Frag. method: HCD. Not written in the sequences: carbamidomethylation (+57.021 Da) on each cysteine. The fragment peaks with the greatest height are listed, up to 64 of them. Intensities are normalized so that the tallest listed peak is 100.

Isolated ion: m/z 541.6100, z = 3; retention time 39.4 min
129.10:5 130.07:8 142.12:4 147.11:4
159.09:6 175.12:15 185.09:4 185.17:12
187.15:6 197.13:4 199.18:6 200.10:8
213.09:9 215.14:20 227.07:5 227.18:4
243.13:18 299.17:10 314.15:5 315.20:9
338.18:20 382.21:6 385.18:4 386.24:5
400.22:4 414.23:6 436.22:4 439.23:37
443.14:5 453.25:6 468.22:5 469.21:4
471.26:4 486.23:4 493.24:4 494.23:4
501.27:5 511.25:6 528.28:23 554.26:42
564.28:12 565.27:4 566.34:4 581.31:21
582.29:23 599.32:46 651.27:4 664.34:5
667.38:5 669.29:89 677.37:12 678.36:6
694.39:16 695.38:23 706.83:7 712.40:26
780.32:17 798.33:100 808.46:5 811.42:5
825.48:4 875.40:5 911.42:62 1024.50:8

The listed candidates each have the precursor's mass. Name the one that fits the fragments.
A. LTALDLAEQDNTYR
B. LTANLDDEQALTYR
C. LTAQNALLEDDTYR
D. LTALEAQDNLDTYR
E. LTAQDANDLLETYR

The answer is C, LTAQNALLEDDTYR. The number of matched b and y ions is 4 for A, 5 for B, 14 for C, 5 for D and 5 for E.

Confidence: 0.99
What each peak is:
175.12	y_1
338.18	y_2
439.23	y_3
554.26	y_4
669.29	y_5
798.33	y_6
911.42	y_7
1024.50	y_8
215.14	b_2
414.23	b_4
528.28	b_5
599.32	b_6
712.40	b_7
825.48	b_8
780.32	y_6-H2O
197.13	b_2-H2O
511.25	b_5-NH3
581.31	b_6-H2O
582.29	b_6-NH3
694.39	b_7-H2O
695.38	b_7-NH3
808.46	b_8-NH3
187.15	a_2
386.24	a_4
199.18	internal LL-CO
200.10	internal AQ
227.18	internal LL
243.13	internal LE
299.17	internal NAL
314.15	internal AQN
385.18	internal AQNA